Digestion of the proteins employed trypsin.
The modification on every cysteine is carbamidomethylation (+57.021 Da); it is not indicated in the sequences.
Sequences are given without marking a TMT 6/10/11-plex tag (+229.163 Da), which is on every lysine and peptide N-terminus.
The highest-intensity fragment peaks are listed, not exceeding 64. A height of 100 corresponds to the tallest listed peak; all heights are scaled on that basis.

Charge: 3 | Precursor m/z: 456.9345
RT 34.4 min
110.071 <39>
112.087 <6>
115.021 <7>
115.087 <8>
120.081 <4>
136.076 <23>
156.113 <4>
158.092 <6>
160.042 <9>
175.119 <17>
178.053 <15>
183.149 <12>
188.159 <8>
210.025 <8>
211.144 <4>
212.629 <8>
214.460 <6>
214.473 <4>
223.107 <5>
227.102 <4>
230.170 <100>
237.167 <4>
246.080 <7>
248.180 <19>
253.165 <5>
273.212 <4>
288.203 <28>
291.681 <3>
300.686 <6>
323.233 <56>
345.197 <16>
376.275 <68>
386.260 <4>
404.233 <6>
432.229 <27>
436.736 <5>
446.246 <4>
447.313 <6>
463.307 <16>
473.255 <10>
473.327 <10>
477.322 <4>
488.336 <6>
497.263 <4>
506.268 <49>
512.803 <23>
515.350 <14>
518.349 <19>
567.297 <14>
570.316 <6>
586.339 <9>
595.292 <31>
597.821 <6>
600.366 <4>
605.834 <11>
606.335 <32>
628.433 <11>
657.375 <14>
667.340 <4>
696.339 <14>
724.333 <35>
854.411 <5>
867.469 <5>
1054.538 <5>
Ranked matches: {"DSYELRK": "95%"}
Formula: C55[13C]8H103N13[15N]2O18
Mass error: +0.2 ppm
Explained intensity: 48%
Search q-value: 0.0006
Measured neutral mass: 1367.782 Da
Order taken from the database: L5-R6
Peaks accounted for:
110.071 <39> [?]
112.087 <6> [imm R-NH3]
115.021 <7> [?]
115.087 <8> [?]
120.081 <4> [?]
136.076 <23> [imm Y]
156.113 <4> [?]
158.092 <6> [?]
160.042 <9> [?]
175.119 <17> [?]
178.053 <15> [?]
183.149 <12> [?]
188.159 <8> [?]
210.025 <8> [?]
211.144 <4> [?]
212.629 <8> [?]
214.460 <6> [?]
214.473 <4> [?]
223.107 <5> [?]
227.102 <4> [?]
230.170 <100> [whole tag]
237.167 <4> [?]
246.080 <7> [?]
248.180 <19> [?]
253.165 <5> [?]
273.212 <4> [?]
288.203 <28> [?]
291.681 <3> [?]
300.686 <6> [?]
323.233 <56> [y3++]
345.197 <16> [b1]
376.275 <68> [y1]
386.260 <4> [?]
404.233 <6> [a2]
432.229 <27> [b2]
436.736 <5> [?]
446.246 <4> [?]
447.313 <6> [?]
463.307 <16> [?]
473.255 <10> [?]
473.327 <10> [?]
477.322 <4> [?]
488.336 <6> [?]
497.263 <4> [b6++]
506.268 <49> [?]
512.803 <23> [y6++]
515.350 <14> [y2-NH3]
518.349 <19> [?]
567.297 <14> [a3]
570.316 <6> [?]
586.339 <9> [?]
595.292 <31> [b3]
597.821 <6> [?]
600.366 <4> [?]
605.834 <11> [?]
606.335 <32> [?]
628.433 <11> [y3-NH3]
657.375 <14> [?]
667.340 <4> [?]
696.339 <14> [a4]
724.333 <35> [b4]
854.411 <5> [?]
867.469 <5> [?]
1054.538 <5> [?]